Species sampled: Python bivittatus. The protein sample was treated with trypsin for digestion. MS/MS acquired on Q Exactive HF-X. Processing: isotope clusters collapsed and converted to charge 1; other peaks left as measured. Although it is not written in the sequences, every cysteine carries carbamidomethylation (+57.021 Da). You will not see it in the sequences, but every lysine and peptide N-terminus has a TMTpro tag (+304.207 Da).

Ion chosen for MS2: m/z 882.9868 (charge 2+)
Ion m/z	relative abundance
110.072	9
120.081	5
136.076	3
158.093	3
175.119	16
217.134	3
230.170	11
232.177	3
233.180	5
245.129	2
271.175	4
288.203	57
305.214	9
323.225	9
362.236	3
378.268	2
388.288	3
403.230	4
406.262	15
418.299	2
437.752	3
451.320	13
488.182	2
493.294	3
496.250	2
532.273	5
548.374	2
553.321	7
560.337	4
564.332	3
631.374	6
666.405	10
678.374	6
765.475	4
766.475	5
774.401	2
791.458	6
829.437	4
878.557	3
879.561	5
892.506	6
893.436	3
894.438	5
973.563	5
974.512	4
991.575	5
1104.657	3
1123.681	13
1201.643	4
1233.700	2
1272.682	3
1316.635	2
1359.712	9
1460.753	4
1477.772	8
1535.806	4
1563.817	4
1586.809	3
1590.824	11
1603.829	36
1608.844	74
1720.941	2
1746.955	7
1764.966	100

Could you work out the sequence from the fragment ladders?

From precursor m/z 882.9868 and charge 2+, the neutral mass comes to 1763.959 Da.

y series from the C-terminal end, starting value H2O + H+ (19.018):
y1 175.119: +156.101 = R
y2 288.203: +113.084 = L/I
y3 403.230: +115.027 = D
y4 532.273: +129.043 = E
y6 774.401: +242.128 = tentatively E + L/I, order unknown
y8 974.512: +200.111 = tentatively L/I + S, or T + V, order unknown
y10 1201.643: +227.131 = tentatively A + R, or L/I + N, or Q + V, order unknown
y11 1272.682: +71.039 = A
y12 1359.712: +87.030 = S
Delta mass, final y ion to intact peptide (MH+): 405.25 = T with the terminal +304.21

b series, read from the N-terminus, starting from a proton (1.007):
b1 406.262: +405.255 = T with the terminal +304.21
b2 493.294: +87.032 = S
b3 564.332: +71.038 = A
b4 678.374: +114.042 = N
b5 791.458: +113.084 = L/I
b6 892.506: +101.048 = T
b7 991.575: +99.069 = V
b8 1104.657: +113.082 = L/I
b9 1233.700: +129.043 = E
b11 1477.772: +244.072 = tentatively D + E, or M(+15.99) + P, order unknown
Delta mass, final b ion to full peptide (MH+ minus water): 269.18 = tentatively L/I + R, order unknown

For the matched peptide, TSANLTVLEEDLR, the calculated mass is 1763.959 Da. The masses do not tell L from I, so that choice is not read from the ladders.

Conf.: 99%
Peak identities:
y1 175.119
y2 288.203
y3 403.230
y4 532.273
y6 774.401
y8 974.512
y10 1201.643
y11 1272.682
y12 1359.712
b1 406.262
b2 493.294
b3 564.332
b4 678.374
b5 791.458
b6 892.506
b7 991.575
b8 1104.657
b9 1233.700
b11 1477.772
y1-NH3 158.093
y2-NH3 271.175
b7-H2O 973.563
b11-NH3 1460.753
a1 378.268
parent 1764.966
whole tag 305.214